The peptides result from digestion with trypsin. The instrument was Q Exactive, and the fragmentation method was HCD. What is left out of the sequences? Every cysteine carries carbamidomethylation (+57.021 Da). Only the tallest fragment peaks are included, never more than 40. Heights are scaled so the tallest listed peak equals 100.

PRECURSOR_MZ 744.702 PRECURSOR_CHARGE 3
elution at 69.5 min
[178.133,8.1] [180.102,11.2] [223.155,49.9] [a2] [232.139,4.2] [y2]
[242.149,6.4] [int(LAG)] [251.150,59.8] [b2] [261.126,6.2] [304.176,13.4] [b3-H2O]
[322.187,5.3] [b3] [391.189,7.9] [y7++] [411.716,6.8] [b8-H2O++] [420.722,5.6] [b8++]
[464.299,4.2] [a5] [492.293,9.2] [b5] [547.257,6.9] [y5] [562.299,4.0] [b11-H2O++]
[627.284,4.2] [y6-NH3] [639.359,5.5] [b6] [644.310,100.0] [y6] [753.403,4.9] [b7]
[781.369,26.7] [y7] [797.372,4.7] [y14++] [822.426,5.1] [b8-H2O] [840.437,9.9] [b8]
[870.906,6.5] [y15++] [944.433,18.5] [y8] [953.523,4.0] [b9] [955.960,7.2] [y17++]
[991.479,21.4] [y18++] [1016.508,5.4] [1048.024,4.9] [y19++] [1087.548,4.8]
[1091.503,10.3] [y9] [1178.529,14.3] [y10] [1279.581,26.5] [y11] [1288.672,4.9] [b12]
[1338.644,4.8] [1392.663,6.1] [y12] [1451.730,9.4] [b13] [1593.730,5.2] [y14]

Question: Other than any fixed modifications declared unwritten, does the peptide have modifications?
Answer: Nope.

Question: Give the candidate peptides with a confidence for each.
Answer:
* HLAGLFNSITSFYHPSNNGR, very high, 99%

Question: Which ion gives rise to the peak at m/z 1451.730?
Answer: m/z 1451.730 is labelled b13, which refers to the first 13 residues (HLAGLFNSITSFY), charge 1+.

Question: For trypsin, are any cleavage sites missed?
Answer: Count: 0.